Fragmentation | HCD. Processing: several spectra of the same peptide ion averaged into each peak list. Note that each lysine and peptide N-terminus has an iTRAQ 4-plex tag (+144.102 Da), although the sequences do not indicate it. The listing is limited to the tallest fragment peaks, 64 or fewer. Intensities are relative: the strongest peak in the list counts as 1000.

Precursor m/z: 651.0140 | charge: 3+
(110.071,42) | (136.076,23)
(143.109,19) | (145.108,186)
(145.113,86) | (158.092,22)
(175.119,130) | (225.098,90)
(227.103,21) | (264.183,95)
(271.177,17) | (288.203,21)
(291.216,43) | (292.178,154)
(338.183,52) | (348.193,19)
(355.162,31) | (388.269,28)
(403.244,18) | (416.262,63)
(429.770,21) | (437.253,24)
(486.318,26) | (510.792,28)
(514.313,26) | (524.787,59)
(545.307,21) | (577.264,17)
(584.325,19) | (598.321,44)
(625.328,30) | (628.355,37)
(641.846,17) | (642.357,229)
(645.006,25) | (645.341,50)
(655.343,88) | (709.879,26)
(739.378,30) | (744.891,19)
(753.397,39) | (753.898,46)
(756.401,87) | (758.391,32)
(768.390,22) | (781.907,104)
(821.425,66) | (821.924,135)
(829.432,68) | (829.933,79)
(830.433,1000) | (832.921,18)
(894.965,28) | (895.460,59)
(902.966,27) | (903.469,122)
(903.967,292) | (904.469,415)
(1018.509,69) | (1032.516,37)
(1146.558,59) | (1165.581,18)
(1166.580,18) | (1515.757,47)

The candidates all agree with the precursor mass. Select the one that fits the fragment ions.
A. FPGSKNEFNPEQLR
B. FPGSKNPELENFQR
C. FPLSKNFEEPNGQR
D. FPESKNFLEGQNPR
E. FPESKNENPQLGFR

Pick A, FPGSKNEFNPEQLR. b and y ions matched to peaks: 19 for A, 9 for B, 5 for C, 4 for D and 4 for E.

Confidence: confident
Fragment ions: 145.108: intact tag; 158.092: y1-NH3; 175.119: y1; 227.103: internal PE; 264.183: a1; 271.177: y2-NH3; 288.203: y2; 292.178: b1; 355.162: internal PEQ; 403.244: b5^2; 416.262: y3; 514.313: internal PGSK; 524.787: b7^2; 545.307: y4; 598.321: b8^2; 625.328: y5-NH3; 628.355: internal PGSKN; 642.357: y5; 645.006: prec-H2O^3; 645.341: prec-NH3^3; 655.343: b9^2; 709.879: y10^2; 739.378: y6-NH3; 753.397: y11^2; 753.898: y11^2 iso1; 756.401: y6; 768.390: b11^2; 781.907: y12^2; 821.425: y13-H2O^2; 821.924: y13-NH3^2; 830.433: y13^2; 903.469: y7; 1032.516: y8; 1146.558: y9